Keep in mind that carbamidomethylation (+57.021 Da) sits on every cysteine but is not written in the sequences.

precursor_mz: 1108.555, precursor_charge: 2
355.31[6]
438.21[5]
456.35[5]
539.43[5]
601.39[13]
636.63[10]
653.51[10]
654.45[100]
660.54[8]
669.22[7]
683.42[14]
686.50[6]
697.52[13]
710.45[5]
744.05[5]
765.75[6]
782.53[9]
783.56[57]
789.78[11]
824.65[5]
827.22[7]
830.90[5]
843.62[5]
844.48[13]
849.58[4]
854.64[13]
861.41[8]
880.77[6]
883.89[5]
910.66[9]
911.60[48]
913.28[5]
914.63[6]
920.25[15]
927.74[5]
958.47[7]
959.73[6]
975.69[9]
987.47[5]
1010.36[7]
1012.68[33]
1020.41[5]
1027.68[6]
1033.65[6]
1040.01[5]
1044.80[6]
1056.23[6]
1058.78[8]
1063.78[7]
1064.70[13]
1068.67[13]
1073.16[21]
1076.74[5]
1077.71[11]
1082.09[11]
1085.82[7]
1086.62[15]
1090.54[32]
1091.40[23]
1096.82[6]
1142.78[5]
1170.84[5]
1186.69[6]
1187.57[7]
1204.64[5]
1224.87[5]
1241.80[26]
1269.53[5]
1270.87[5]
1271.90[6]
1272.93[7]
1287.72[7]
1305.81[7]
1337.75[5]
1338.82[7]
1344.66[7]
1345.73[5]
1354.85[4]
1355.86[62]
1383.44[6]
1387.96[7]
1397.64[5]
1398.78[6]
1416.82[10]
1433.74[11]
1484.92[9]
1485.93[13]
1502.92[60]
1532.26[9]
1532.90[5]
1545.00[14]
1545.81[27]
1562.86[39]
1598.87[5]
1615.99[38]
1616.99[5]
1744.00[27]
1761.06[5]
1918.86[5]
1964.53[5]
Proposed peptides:
#1 MGGNIQLFNQTTGAEPTASIR[Label:13C(6)15N(4)]	99%
Calculated monoisotopic mass: 2215.0931 Da
Intensity explained: 59%
Backbone bonds with an ion: 11 of 20
Precursor neutral mass: 2215.095 Da
Fragment ions: y5-H2O (539.43) | b6 (601.39) | y6 (654.45) | a7 (686.50) | b7-NH3 (697.52) | y7 (783.56) | b8-H2O (843.62) | b8-NH3 (844.48) | y8 (854.64) | b8 (861.41) | y9 (911.60) | y17-H2O^2+ (920.25) | b9 (975.69) | y10 (1012.68) | b10-NH3 (1086.62) | b11-H2O (1186.69) | b11 (1204.64) | y12 (1241.80) | b12-H2O (1287.72) | b12 (1305.81) | y13-H2O (1337.75) | y13-NH3 (1338.82) | y13 (1355.86) | b14-NH3 (1416.82) | b14 (1433.74) | y14-H2O (1484.92) | y14-NH3 (1485.93) | y14 (1502.92) | b15-NH3 (1545.81) | b15 (1562.86) | y15-NH3 (1598.87) | y15 (1615.99) | y15 M+1 (1616.99) | y16 (1744.00) | b17 (1761.06)

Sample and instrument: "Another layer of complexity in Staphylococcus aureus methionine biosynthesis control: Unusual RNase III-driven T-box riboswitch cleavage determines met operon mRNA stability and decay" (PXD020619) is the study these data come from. Species of origin: Staphylococcus aureus subsp. aureus str. Newman. Enzyme: trypsin. Fragmentation = CID. Low-resolution MS/MS; allow 0.5 m/z on fragment masses.